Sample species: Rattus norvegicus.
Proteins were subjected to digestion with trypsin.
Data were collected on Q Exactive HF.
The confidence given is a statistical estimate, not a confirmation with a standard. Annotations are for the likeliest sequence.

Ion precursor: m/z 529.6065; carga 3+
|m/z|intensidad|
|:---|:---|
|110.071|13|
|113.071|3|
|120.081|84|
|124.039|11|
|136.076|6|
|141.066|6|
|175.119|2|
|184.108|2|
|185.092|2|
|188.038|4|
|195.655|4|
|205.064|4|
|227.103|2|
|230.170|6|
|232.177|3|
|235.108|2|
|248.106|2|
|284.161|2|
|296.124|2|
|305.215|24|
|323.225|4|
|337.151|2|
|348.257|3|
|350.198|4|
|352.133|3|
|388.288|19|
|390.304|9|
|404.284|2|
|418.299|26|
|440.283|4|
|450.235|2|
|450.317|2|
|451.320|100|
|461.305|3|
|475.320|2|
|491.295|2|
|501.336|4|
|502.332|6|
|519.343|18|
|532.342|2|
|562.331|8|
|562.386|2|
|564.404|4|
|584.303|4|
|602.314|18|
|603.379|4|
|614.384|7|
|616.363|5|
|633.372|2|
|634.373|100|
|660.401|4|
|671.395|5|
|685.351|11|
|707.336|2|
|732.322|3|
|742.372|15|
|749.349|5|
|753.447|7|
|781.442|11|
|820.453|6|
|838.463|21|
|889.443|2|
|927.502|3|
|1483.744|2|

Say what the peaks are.
b3 = 634.373, y1 = 451.320, imm F = 120.081, b1 = 418.299, whole tag = 305.215, b5 = 838.463, y2 = 602.314, b2 = 519.343, y4-CH4SO = 742.372, y3-CH4SO = 685.351, b4 = 781.442, a1 = 390.304, a4 = 753.447, b5-H2O = 820.453, y3 = 749.349, b3-H2O = 616.363, b2-H2O = 501.336, y2-H2O = 584.303, GM[+15.9949] internal = 205.064, y3-NH3 = 732.322, FGM[+15.9949] internal = 352.133, y5-CH4SO = 889.443

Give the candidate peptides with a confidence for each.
{"[+304.2071]-ITDFGM[+15.9949]C[+47.9847]K[+304.2071]": "90%"}